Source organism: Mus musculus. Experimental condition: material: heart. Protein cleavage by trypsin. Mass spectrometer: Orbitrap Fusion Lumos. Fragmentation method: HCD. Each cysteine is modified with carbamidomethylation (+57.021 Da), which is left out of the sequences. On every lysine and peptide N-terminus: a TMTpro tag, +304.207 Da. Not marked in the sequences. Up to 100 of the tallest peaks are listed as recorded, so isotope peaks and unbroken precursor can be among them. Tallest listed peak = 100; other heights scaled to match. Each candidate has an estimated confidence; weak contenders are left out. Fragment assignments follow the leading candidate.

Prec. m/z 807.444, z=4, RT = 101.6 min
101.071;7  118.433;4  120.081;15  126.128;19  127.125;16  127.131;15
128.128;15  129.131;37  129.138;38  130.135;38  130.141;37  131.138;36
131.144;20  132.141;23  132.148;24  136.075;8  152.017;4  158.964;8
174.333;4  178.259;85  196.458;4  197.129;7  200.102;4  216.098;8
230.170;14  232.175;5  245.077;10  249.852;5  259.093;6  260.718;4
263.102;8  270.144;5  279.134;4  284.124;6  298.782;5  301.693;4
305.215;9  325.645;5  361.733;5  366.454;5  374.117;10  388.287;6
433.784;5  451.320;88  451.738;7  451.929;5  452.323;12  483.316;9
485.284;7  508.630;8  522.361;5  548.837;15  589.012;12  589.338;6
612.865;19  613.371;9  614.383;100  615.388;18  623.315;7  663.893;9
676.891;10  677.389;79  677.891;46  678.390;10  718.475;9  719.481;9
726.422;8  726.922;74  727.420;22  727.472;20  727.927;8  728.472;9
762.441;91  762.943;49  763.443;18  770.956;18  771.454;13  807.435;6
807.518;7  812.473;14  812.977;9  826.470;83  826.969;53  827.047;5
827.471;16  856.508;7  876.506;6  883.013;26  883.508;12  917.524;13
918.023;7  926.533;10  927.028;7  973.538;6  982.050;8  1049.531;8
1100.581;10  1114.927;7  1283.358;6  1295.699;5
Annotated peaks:
m/z 451.320: y1
m/z 614.383: y2
m/z 727.472: y3
m/z 856.508: y4
m/z 1100.581: y6
m/z 623.315: y18^4
m/z 433.784: b2^2
m/z 483.316: b3^2
m/z 548.837: b4^2
m/z 612.865: b5^2
m/z 677.389: b6^2
m/z 726.922: b7^2
m/z 762.441: b8^2
m/z 826.470: b9^2
m/z 883.013: b10^2
m/z 926.533: b11^2
m/z 917.524: b11-H2O^2
m/z 982.050: b12-NH3^2
m/z 200.102: internal-AQ
m/z 216.098: internal-SQ
m/z 245.077: internal-DE
m/z 259.093: internal-EE
m/z 263.102: internal-FD
m/z 374.117: internal-DEE
m/z 101.071: Q immonium
m/z 120.081: F immonium
m/z 136.075: Y immonium
m/z 305.215: tag ion
m/z 126.128: reporter
m/z 127.125: reporter
m/z 127.131: reporter
m/z 128.128: reporter
m/z 129.131: reporter
m/z 129.138: reporter
m/z 130.135: reporter
m/z 130.141: reporter
m/z 131.138: reporter
m/z 131.144: reporter
m/z 132.141: reporter
m/z 132.148: reporter
m/z 452.323: y1 isotope
m/z 613.371: b5^2 isotope
m/z 615.388: y2 isotope
m/z 677.891: b6^2 isotope
m/z 678.390: b6^2 2nd isotope
m/z 727.420: b7^2 isotope
m/z 727.927: b7^2 2nd isotope
m/z 728.472: y3 isotope
m/z 762.943: b8^2 isotope
m/z 763.443: b8^2 2nd isotope
m/z 826.969: b9^2 isotope
m/z 827.471: b9^2 2nd isotope
m/z 883.508: b10^2 isotope
m/z 918.023: b11-H2O^2 isotope
m/z 927.028: b11^2 isotope
Possible identities:
1) KEVMQEVAQLSQFDEELYK, probability 99%
Modifications: only the fixed ones | Bonds covered: 16 of 18 | Measured neutral mass: 3225.747 Da | Stretches of unproven order: Q12-F13, D14-E15